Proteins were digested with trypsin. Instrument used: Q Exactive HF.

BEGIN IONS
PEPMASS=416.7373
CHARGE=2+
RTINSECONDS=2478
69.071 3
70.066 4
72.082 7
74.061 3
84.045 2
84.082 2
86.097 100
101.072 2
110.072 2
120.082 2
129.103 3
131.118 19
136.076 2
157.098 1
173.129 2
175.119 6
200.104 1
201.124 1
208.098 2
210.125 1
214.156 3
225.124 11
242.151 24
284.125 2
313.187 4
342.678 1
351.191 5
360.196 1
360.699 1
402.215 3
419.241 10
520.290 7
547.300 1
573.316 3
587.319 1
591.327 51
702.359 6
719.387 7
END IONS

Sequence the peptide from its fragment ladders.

The precursor appears at m/z 416.7373 with charge 2+; its neutral mass is 831.460 Da.

The y ladder begins at 19.018 (water plus a proton) and is read from the C-terminus:
y1 175.119: +156.101 = R
y3 419.241: +244.122 = maybe F + P, or L/I + M; order not shown
y4 520.290: +101.049 = T
y5 591.327: +71.037 = A
y6 719.387: +128.060 = Q
Subtracting the last y ion from MH+: 113.08 = L/I

b series, reading in from the N-terminus, initial value a proton (1.007):
b2 242.151: +241.144 = maybe L/I + Q; order not shown
b3 313.187: +71.036 = A

Reading, N- to C-terminus: LQAT<gap 244.122>R (unresolved stretches are given as masses). Read L as L or I.

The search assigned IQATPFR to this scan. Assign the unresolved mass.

244.122: PF, 244.121 by calculation
Peptide mass: 831.460 Da (calculated).

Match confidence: 0.99
Peak assignments:
70.066 → P immonium
74.061 → T immonium
84.045 → Q-NH3 immonium
86.097 → L/I immonium
101.072 → Q immonium
120.082 → F immonium
175.119 → y(1)
200.104 → int. QA
214.156 → a(2)
225.124 → b(2)-NH3
242.151 → b(2)
313.187 → b(3)
351.191 → y(6)-H2O++
360.196 → y(6)++
402.215 → y(3)-NH3
419.241 → y(3)
520.290 → y(4)
573.316 → y(5)-H2O
591.327 → y(5)
702.359 → y(6)-NH3
719.387 → y(6)